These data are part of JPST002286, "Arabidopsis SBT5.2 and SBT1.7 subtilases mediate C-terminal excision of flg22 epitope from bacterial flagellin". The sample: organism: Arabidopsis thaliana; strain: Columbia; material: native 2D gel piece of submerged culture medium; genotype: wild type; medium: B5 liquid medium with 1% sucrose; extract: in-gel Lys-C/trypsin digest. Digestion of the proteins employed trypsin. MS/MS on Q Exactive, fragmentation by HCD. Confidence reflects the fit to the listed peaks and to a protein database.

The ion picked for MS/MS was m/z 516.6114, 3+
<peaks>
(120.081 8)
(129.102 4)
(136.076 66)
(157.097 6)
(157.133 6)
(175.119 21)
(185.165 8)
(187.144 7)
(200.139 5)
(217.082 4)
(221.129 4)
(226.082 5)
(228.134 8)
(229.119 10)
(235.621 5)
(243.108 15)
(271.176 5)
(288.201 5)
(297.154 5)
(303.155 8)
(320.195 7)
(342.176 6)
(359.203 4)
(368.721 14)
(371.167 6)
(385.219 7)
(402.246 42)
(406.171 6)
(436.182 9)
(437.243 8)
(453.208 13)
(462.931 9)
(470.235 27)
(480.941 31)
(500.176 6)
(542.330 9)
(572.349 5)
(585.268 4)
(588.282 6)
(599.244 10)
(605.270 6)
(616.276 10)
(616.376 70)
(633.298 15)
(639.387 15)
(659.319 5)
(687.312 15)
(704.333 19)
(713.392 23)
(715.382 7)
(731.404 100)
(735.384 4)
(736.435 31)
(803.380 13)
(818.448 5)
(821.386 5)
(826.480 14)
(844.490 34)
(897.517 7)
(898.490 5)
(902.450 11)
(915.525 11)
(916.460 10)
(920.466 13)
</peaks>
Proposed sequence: VGANQYAIDTINLR [secure]
Chemical formula: C67H110N20O22 | Mass error: +1.3 ppm | Share of listed intensity explained: 66% | Cleavages seen: 11 of 13 | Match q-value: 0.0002 | Observed mass: 1546.812 Da
Fragment ions: y6 at 731.404 | y5 at 616.376 | Imm-Y at 136.076 | y3 at 402.246 | y7 at 844.490 | b5 at 470.235 | y6-H2O at 713.392 | y1 at 175.119 | b7 at 704.333 | internal NQ at 243.108 | b6 at 633.298 | b7-NH3 at 687.312 | y7-H2O at 826.480 | b5-NH3 at 453.208 | y8 at 915.525 | b6-NH3 at 616.276 | internal ID at 229.119 | b3 at 228.134 | y3-NH3 at 385.219 | y8-H2O at 897.517 | internal NQY at 406.171 | internal GANQ at 371.167 | b4 at 342.176 | b2 at 157.097 | y2-NH3 at 271.176 | y8-NH3 at 898.490 | a3 at 200.139 | y2 at 288.201 | a2 at 129.102 | internal DT at 217.082